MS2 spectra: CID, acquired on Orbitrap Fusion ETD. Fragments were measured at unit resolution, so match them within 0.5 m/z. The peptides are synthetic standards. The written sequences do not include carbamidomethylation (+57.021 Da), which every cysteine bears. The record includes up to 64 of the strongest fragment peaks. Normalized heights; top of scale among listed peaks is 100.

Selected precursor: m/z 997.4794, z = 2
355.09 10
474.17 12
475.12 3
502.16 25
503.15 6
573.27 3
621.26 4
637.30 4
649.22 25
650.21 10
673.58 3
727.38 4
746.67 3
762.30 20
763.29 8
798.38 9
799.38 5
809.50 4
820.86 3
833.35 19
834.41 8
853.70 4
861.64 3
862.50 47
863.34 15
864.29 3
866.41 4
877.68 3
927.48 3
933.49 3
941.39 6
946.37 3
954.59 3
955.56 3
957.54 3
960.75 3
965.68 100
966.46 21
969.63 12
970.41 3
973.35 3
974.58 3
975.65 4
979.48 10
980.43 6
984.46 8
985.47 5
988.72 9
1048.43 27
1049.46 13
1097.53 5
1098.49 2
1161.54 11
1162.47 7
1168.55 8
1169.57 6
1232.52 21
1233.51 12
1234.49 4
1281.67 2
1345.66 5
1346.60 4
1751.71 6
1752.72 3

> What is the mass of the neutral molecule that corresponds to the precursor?
Result 1992.944 Da; calc: (m/z − 1.00728) × 2.

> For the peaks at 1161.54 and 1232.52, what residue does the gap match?
Delta = 70.98; match: alanine (A) (residue mass 71.04).

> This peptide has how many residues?
16 residues.

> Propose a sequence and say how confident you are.
1. (pyro)-QENFFIALGEPKWM(ox)ER (0.98)

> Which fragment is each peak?
862.50 y6
1048.43 y8
502.16 b4
649.22 b5
1232.52 y10
762.30 b6
833.35 b7
863.34 y6 isotope
1049.46 y8 isotope
1233.51 y10 isotope
474.17 a4
1161.54 y9
355.09 b3
650.21 b5 isotope
988.72 p-H2O++
834.41 b7 isotope
763.29 b6 isotope
1162.47 y9 isotope
503.15 b4 isotope
1345.66 y11
637.30 y4
1346.60 y11 isotope
621.26 a5
946.37 b8
973.35 y7-H2O

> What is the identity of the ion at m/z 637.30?
At m/z 637.30 the ion is y4, which denotes the last 4 residues (WMER), charge 1+.